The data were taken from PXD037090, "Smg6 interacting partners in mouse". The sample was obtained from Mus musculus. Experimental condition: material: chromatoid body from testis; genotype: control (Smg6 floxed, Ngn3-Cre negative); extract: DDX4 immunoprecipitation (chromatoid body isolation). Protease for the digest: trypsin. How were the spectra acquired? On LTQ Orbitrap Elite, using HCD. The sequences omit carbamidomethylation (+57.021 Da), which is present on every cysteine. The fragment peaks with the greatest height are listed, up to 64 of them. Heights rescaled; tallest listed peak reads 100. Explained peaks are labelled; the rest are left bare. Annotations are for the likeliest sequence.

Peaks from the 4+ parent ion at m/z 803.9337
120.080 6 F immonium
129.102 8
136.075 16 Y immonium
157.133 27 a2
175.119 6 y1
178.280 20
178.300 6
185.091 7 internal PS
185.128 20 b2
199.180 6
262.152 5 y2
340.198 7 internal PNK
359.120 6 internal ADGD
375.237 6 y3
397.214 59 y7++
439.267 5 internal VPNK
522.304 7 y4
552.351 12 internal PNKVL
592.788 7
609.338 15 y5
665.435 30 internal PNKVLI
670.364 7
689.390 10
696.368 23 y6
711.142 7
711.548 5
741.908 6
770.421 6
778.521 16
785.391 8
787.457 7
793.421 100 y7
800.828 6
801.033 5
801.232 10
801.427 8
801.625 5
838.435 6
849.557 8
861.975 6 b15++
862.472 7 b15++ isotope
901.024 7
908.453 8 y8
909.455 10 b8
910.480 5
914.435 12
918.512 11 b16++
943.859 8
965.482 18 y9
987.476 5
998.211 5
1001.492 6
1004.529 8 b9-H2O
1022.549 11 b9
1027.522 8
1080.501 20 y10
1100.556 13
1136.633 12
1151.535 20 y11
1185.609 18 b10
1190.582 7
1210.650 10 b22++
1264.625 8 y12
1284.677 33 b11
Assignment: ALLQCVHSIYVPNKVLILADGDPSSFLSR
Confidence: 99%
Other candidates: none close
Formula: C145H234N38O42S
Theoretical neutral mass: 3211.7064 Da
From protein: Spermatogenesis-associated protein 20 (Spata20, Q80YT5)
Residues whose order the peaks leave open: A1-L2, L3-S8, P12-V15